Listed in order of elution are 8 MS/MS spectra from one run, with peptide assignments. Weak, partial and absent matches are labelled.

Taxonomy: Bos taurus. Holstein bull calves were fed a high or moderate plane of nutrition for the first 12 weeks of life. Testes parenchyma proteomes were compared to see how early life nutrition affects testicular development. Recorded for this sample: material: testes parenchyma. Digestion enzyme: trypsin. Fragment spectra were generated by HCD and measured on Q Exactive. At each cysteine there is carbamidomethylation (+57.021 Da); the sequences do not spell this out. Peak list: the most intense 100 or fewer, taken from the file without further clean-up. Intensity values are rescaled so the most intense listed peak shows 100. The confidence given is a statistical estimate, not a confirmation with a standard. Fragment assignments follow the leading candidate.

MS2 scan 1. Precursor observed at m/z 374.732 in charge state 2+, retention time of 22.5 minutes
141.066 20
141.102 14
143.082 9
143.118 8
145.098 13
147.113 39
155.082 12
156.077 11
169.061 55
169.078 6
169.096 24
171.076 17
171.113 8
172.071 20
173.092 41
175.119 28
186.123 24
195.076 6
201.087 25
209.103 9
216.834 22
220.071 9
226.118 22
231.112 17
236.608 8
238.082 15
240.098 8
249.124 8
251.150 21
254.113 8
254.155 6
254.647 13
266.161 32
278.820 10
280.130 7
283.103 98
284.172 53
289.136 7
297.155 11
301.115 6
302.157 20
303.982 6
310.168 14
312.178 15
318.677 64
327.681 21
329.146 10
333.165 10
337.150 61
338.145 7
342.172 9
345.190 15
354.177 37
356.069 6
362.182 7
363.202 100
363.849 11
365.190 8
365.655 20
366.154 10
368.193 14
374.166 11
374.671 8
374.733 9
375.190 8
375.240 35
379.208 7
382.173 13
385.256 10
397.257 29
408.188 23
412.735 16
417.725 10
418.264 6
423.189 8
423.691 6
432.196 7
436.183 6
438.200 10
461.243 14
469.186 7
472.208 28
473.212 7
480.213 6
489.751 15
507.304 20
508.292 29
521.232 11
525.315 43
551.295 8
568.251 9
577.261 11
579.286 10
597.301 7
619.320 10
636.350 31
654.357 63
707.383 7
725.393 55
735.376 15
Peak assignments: none
Sequences that fit: no confident match
Precursor neutral mass: 747.449 Da

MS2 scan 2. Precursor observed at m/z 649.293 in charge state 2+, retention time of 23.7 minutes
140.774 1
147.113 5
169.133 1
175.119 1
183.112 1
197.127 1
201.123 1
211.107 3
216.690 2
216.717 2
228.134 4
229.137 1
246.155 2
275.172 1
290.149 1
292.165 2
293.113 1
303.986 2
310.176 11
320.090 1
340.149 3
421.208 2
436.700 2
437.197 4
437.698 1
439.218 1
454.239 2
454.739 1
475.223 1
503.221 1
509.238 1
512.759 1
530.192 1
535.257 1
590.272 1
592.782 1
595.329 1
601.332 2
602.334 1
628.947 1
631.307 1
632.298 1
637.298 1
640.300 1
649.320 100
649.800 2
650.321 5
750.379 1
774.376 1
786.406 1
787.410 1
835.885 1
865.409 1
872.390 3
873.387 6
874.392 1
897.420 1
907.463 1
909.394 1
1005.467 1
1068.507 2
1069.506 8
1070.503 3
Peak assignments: 147.113 [y(1) +K] | 275.172 [y(3) +GA] | 509.238 [y(5) +SM(ox)] | 637.298 [y(6) +Q] | 750.379 [y(7) +L] | 865.409 [y(8) +D] | 1005.467 [y(10)-CH4SO] | 211.107 [b(2)-H2O] | 530.192 [b(5)-H2O] | 201.123 [a(2)]
Sequences that fit:
* EVGM(ox)DLQSM(ox)GAK [0.90]
Elemental formula: C51H88N14O21S2; Precursor neutral mass: 1296.571 Da; Order not fixed by the main ion series: E1-M4, S8-M9, G10-A11

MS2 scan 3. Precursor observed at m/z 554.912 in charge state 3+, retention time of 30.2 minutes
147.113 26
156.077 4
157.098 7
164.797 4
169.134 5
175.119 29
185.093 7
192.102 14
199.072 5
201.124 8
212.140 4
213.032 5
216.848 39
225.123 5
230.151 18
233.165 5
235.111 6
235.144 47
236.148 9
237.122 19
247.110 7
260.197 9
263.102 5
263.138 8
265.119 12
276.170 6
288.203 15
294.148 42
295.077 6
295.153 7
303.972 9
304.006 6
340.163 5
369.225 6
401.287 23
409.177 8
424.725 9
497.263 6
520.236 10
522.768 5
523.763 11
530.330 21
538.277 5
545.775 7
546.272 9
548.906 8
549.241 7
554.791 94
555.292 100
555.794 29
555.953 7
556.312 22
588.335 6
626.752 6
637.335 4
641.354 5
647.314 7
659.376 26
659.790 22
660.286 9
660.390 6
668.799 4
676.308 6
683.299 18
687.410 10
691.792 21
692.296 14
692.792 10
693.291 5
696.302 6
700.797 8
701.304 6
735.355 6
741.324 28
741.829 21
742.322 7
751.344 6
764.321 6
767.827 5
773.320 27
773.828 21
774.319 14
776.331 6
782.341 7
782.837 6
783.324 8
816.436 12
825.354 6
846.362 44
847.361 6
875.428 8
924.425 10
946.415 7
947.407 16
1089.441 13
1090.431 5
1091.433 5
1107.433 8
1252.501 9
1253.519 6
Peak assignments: none
Sequences that fit: no peptide assigned
Precursor neutral mass: 1661.714 Da

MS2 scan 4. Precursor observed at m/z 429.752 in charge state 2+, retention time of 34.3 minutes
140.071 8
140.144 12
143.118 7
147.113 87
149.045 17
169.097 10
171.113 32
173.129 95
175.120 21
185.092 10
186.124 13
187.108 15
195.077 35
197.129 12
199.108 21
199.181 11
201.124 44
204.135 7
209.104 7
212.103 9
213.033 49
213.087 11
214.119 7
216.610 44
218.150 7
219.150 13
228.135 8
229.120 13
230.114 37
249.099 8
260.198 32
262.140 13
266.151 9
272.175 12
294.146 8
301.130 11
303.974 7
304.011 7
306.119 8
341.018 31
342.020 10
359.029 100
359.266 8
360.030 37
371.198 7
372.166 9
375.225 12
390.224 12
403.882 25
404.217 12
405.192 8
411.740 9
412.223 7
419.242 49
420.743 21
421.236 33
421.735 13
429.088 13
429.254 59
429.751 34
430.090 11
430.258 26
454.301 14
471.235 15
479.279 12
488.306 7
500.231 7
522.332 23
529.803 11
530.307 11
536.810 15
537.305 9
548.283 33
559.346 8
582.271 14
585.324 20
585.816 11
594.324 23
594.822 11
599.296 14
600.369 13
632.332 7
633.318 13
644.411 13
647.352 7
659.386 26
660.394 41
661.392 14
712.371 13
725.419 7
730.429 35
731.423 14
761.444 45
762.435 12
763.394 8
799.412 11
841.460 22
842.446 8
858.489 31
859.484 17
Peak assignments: 147.113 [y(1) +K] | 262.140 [y(2) +D] | 375.225 [y(3) +L] | 488.306 [y(4) +L] | 559.346 [y(5) +A] | 660.394 [y(6) +T] | 761.444 [y(7) +T] | 199.108 [b(2) +PT] | 371.198 [b(4) +TA] | 171.113 [a(2)] | 420.743 [prec-H2O^2+] | 421.236 [prec-NH3^2+] | 429.751 [prec^2+] | 421.735 [prec-NH3^2+ iso1] | 661.392 [y(6) iso1]
Sequences that fit:
* PTTALLDK [0.90]
Elemental formula: C38H67N9O13; Precursor neutral mass: 857.489 Da; Order not fixed by the main ion series: none
Probable co-eluting peptide: TQTVQAHYVLK, 3+, precursor 429.91. Ions: 230.114 [b(2)] | 260.198 [y(2)] | 359.266 [y(3)] | 522.332 [y(4)] | 659.386 [y(5)] | 730.429 [y(6)] | 858.489 [y(7)]

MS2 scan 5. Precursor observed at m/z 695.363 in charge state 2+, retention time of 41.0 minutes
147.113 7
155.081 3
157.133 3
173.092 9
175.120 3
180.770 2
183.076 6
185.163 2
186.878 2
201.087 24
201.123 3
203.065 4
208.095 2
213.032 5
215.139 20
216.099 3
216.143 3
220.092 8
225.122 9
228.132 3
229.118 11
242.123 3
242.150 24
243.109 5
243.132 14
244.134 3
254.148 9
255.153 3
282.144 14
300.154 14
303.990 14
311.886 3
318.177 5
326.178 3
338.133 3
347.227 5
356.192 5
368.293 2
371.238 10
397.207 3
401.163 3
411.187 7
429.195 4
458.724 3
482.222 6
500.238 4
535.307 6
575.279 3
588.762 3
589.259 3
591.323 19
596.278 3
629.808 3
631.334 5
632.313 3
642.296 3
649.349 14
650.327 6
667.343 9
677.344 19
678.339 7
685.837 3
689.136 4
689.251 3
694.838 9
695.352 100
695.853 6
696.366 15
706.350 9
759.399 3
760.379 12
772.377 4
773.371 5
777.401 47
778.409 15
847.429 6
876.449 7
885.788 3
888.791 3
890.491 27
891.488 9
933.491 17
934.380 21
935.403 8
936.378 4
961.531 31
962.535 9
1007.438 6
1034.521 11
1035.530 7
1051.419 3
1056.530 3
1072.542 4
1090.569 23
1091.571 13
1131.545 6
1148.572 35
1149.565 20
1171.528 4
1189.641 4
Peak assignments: 147.113 [y(1) +K] | 347.227 [y(3) +SI] | 535.307 [y(5) +ST] | 649.349 [y(6) +N] | 777.401 [y(7) +Q] | 890.491 [y(8) +I] | 961.531 [y(9) +A] | 1090.569 [y(10) +E] | 1189.641 [y(11) +V] | 201.087 [b(2) +EA] | 300.154 [b(3) +V] | 429.195 [b(4) +E] | 500.238 [b(5) +A] | 631.334 [y(6)-H2O] | 632.313 [y(6)-NH3] | 759.399 [y(7)-H2O] | 760.379 [y(7)-NH3] | 183.076 [b(2)-H2O] | 282.144 [b(3)-H2O] | 411.187 [b(4)-H2O] | 482.222 [b(5)-H2O] | 173.092 [a(2)] | 356.192 [internal IQN] | 778.409 [y(7) iso1] | 891.488 [y(8) iso1] | 962.535 [y(9) iso1] | 1091.571 [y(10) iso1]
Sequences that fit:
* EAVEAIQNSTSIK [0.99]
Elemental formula: C58H100N16O23; Precursor neutral mass: 1388.711 Da; Order not fixed by the main ion series: E1-A2, S9-T10, S11-I12

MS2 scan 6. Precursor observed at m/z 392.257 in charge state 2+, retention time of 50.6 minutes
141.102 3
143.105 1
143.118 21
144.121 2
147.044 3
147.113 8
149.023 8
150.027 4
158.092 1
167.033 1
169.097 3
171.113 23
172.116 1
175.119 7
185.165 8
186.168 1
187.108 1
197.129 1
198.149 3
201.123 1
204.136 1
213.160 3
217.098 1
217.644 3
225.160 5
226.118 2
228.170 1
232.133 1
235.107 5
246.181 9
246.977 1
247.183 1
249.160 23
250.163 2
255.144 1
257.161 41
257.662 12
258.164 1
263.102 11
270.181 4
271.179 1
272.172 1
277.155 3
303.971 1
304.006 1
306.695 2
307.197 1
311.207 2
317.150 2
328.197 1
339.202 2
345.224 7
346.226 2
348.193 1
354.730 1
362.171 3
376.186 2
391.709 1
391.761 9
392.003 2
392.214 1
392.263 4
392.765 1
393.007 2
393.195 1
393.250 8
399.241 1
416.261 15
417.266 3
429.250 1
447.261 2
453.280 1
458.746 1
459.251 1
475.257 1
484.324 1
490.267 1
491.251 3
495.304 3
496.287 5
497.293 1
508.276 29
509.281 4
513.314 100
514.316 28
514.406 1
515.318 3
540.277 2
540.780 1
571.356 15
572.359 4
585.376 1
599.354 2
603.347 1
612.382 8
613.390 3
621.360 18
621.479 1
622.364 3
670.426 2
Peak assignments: 175.119 [y(1) +R] | 272.172 [y(2) +P] | 484.324 [y(4) +VL] | 571.356 [y(5) +S] | 670.426 [y(6) +V] | 213.160 [b(2) +IV] | 158.092 [y(1)-NH3] | 255.144 [y(2)-NH3] | 185.165 [a(2)] | 186.168 [a(2) iso1] | 572.359 [y(5) iso1]
Sequences that fit:
* IVSVLPR [0.40]
Precursor neutral mass: 782.499 Da

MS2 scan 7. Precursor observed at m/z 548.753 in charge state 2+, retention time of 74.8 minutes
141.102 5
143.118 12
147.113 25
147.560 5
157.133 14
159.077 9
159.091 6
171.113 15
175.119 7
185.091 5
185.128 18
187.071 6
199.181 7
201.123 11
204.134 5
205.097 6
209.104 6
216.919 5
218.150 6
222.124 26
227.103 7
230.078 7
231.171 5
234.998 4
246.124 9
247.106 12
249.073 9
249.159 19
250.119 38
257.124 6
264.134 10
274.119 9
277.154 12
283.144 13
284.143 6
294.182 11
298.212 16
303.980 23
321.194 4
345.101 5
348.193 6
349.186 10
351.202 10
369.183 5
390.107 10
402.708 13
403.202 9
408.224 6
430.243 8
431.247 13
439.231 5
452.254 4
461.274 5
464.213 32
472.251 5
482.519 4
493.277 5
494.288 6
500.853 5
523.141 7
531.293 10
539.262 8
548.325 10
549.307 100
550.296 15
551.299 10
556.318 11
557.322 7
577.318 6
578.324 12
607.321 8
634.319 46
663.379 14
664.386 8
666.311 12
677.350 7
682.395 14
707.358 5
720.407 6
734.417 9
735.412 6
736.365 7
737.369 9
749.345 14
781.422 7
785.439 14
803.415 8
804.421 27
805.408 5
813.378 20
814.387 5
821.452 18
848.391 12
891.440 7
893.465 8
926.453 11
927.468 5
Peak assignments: 249.073 [y(2) +DD] | 523.141 [y(5) +CGG] | 185.128 [b(2) +AL] | 298.212 [b(3) +L] | 461.274 [b(4) +Y] | 345.101 [y(4)-H2O] | 157.133 [a(2)]
Sequences that fit:
* ALLYLCGGDD [0.65]
Precursor neutral mass: 1095.491 Da

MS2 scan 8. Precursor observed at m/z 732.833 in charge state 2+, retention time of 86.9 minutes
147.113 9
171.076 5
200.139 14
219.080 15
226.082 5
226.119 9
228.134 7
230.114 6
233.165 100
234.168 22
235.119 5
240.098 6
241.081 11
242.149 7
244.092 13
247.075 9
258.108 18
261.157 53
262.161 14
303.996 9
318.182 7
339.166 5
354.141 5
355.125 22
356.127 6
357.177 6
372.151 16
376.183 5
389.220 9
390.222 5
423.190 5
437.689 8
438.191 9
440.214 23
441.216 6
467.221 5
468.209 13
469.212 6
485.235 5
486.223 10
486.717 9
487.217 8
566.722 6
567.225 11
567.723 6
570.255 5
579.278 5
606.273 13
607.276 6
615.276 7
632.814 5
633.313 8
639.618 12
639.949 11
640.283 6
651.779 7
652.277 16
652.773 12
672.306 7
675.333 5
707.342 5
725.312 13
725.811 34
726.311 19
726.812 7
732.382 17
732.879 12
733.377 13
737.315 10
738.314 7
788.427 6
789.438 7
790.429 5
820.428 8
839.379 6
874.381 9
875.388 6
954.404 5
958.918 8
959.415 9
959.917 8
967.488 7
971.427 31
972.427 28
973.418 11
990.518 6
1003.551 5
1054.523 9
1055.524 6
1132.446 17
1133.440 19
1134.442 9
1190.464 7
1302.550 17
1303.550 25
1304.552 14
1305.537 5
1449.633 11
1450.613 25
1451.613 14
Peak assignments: none
Sequences that fit: none found
Precursor neutral mass: 1463.651 Da
Seems to contain ions of: DMYSFLQDM(ox)GLK, 2+, precursor 732.33. Ions: 147.113 [y(1)] | 247.075 [b(2)] | 579.278 [y(5)] | 707.342 [y(6)] | 820.428 [y(7)] | 967.488 [y(8)] | 1054.523 [y(9)]